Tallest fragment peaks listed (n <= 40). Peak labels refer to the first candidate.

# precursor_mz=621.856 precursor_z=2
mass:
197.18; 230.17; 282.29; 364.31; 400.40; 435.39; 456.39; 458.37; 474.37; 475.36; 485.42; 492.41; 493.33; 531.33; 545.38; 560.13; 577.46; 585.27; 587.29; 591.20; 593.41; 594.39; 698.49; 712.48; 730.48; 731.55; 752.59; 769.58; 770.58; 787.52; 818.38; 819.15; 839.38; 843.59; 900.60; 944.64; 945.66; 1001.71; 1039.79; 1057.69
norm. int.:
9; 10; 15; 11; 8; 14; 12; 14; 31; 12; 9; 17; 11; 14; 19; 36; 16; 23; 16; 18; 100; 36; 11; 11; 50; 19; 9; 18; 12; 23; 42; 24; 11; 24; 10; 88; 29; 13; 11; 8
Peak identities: b2-NH3+ at 282.29 | b3+ at 400.40 | y4-H2O+ at 456.39 | y4+ at 474.37 | y4+ iso1 at 475.36 | a4+ at 485.42 | y5+ at 545.38 | b6+ at 698.49 | y7-H2O+ at 712.48 | y7+ at 730.48 | y7+ iso1 at 731.55 | b7-NH3+ at 752.59 | b7+ at 769.58 | y8+ at 843.59 | y9+ at 944.64 | y9+ iso1 at 945.66 | y10+ at 1057.69
Assignment: (+57.02)-KITIGQAPTEK (55%) or K(+57.02)ITIGQAPTEK (35%)
These differ only in where the modification sits.
Species: Homo sapiens; Precursor neutral mass: 1241.697 Da

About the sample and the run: Organism of origin: Homo sapiens. BioID proximity biotinylation was used to map the in-cell neighbours of the invadopodia protein Tks5 in MDA-MB-231 breast cancer cells seeded on gelatin. Biotinylated proteins captured from cells expressing full-length Tks5-BirA*, PX-domain-deleted Tks5-BirA* (short form, not localized to invadopodia) or BirA* alone were compared by label-free quantification, with biological duplicates each injected three times. Sample conditions: strain: MDA-MB-231; material: cells; extract: avidin pulldown of biotinylated proteins. Peptides were produced with trypsin as the protease. Analysis was carried out on LTQ Orbitrap Velos. Low-resolution MS/MS; allow 0.5 m/z on fragment masses.